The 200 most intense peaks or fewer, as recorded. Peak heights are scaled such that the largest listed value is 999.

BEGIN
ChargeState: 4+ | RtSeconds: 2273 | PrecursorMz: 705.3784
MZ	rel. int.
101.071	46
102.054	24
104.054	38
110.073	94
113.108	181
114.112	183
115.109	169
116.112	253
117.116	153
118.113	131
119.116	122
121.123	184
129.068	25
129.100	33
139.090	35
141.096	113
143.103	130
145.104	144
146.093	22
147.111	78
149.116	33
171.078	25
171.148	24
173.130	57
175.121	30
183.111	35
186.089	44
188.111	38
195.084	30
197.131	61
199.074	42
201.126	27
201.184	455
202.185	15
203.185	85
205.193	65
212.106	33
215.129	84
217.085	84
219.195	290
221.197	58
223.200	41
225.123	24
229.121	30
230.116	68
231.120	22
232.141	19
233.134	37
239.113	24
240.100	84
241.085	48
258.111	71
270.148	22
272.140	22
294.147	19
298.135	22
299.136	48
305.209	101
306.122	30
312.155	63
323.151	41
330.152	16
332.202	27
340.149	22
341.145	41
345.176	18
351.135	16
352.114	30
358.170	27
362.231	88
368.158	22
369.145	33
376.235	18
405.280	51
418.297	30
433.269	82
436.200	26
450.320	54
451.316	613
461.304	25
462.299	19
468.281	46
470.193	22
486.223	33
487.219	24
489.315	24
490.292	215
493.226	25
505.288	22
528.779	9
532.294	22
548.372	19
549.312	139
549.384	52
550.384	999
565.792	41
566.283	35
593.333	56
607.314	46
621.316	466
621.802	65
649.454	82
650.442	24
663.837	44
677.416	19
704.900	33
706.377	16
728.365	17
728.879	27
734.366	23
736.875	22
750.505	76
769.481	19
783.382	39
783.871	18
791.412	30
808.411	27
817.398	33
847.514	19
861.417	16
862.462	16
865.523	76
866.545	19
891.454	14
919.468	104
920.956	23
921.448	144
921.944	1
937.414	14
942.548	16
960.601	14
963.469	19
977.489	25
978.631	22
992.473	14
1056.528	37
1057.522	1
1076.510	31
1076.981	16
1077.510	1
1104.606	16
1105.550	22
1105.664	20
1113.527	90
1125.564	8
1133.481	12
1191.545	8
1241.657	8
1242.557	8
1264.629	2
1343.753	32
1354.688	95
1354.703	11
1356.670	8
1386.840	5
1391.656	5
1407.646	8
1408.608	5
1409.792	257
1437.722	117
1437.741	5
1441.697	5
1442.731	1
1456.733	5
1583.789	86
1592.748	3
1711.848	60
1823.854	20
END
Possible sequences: {"(itraq8)-GAGM(ox)PGQHGQITQQELDTVVK(itraq8)": "very strong"}
Mods: an iTRAQ 8-plex tag on the N-terminus, oxidation on M4 and an iTRAQ 8-plex tag on K21; Formula: C106[13C]14H200N34[15N]2O39S; Mass error: -2.1 ppm; Cleavages seen: 19 of 20; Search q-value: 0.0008; Protein: Protein ERGIC-53 (LMAN1, P49257); Position in protein: 374-394; Protein's organism: Homo sapiens; Observed mass: 2817.484 Da
Peak identities: y2 (550.384); y1 (451.316); b10^2 (621.316); reporter ion (116.112); b3 (490.292); reporter ion (121.123); reporter ion (114.112); reporter ion (113.108); reporter ion (115.109); reporter ion (117.116); reporter ion (118.113); reporter ion (119.116); b12-H2O (1437.722); b7 (919.468); b11 (1354.688); H immonium (110.073); b9 (1113.527); b1 (362.231); b13 (1583.789); b2 (433.269); y3 (649.454); y5 (865.523); y4 (750.505); b14 (1711.848); a2 (405.280); Q immonium (101.071); int. GQ (186.089); b13-H2O^2 (783.382); M immonium (104.054); b8 (1056.528); b18-H2O^2 (1076.510); b6 (791.412); int. TQQ (358.170); b16^2 (977.489); E immonium (102.054); b15^2 (920.956); b5 (734.366); y6 (978.631); b15-NH3 (1823.854); a3 (462.299); y5-H2O (847.514); b13-NH3^2 (783.871); b12^2 (728.365); y6-H2O (960.601)

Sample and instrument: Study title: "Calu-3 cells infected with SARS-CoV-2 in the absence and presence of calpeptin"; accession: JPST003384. Derived from Homo sapiens. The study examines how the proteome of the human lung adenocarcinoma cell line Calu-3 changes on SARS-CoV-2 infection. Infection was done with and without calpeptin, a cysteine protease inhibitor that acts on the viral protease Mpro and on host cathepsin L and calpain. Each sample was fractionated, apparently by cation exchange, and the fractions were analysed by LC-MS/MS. Sample details: strain: Calu-3; material: cells. For digestion, trypsin was used. For these measurements the instrument was TripleTOF 5600.